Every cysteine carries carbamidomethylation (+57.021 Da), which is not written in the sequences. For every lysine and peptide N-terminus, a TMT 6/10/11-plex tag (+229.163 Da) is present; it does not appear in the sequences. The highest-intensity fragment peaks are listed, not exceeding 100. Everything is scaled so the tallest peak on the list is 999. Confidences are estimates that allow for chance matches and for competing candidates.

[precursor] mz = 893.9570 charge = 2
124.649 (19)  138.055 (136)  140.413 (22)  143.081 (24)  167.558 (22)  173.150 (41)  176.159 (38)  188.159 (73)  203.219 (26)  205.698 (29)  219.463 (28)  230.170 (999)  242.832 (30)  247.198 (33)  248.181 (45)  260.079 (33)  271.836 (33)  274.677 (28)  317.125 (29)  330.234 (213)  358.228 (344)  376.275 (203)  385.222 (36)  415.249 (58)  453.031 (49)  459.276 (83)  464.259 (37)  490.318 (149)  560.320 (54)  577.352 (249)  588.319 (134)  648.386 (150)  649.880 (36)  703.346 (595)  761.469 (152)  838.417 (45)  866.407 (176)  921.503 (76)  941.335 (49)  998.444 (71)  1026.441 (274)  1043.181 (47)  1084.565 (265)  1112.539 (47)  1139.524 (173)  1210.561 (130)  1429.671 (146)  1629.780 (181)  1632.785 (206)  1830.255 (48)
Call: QTEDYCLASNK (0.99)
Formula: C70[13C]8H125N17[15N]2O26S; Calculated mass: 1785.8973 Da; Share of listed intensity explained: 76%; Bonds covered: 10 of 10; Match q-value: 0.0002; From protein: Kunitz-type protease inhibitor 1 (SPINT1, O43278); Protein's organism: Homo sapiens; Neutral mass: 1785.899 Da; Residues the ladder does not order: none
Ions assigned:
  230.170 intact tag
  703.346 b4
  358.228 b1
  1026.441 b6
  1084.565 y7
  577.352 y3
  330.234 a1
  376.275 y1
  866.407 b5
  1139.524 b7
  761.469 y5
  648.386 y4
  490.318 y2
  1429.671 y10
  588.319 b3
  1210.561 b8
  459.276 b2
  921.503 y6
  998.444 a6
  560.320 a3
  838.417 a5

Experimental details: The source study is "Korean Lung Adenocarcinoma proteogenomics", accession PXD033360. Organism: Homo sapiens. Conditions of this sample: material: lung tissue; clinical group: never-smoker lung adenocarcinoma without EGFR or ALK alteration; extract: tryptic peptides, high-pH reversed-phase fraction, global proteome; fraction: 4. Digested with trypsin. Data were collected with HCD fragmentation on Q Exactive.